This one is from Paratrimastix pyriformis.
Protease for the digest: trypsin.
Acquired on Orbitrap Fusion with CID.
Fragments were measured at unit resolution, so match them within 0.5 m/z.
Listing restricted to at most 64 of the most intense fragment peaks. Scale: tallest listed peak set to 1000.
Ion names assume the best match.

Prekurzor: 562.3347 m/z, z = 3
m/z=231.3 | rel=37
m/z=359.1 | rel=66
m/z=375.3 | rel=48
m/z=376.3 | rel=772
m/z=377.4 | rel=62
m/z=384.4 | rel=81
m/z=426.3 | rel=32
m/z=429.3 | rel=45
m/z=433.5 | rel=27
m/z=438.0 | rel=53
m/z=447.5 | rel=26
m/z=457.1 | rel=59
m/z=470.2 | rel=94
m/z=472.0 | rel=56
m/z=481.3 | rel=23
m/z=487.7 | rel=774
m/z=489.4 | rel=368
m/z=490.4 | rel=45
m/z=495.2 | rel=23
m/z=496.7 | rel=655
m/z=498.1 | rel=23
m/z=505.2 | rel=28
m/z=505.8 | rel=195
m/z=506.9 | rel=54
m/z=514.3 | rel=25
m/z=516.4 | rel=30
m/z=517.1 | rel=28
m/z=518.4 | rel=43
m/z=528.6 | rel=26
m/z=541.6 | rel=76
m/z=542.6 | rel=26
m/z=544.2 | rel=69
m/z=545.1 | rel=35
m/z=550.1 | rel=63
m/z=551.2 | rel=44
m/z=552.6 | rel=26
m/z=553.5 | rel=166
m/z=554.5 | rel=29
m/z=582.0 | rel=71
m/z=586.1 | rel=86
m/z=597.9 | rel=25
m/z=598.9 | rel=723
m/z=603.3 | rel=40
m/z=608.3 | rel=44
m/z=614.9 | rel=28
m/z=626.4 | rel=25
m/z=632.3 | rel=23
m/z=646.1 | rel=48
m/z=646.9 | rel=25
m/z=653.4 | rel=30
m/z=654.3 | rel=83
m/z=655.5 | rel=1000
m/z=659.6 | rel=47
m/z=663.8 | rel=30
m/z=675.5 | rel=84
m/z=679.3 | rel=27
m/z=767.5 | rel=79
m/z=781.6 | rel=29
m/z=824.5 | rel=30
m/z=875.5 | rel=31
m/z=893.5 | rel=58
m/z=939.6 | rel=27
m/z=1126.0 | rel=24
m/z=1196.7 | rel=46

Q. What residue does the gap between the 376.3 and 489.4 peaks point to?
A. The gap comes to 113.1. The residue that fits is leucine or isoleucine (L/I), residue mass 113.1.

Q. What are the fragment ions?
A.
376.3,y1
377.4,y1 13C
384.4,b5^2
426.3,b2
470.2,b7^2
489.4,y2
490.4,y2 13C
496.7,b8-H2O^2
505.8,b8^2
516.4,y8^2
598.9,b10^2
654.3,b4
655.5,b11^2
675.5,y4
767.5,b5
824.5,b6
939.6,b7
1196.7,b10

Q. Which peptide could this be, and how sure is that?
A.
1. [+229.1629]-PVDILGDADAIK[+229.1629]	99%

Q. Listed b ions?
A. b2, b4, b5, b6, b7, b8, b10 and b11.

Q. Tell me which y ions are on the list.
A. y1, y2, y4 and y8.

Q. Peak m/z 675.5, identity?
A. The peak at m/z 675.5 is the ion y4, which here means the last 4 residues (DAIK), charge 1+.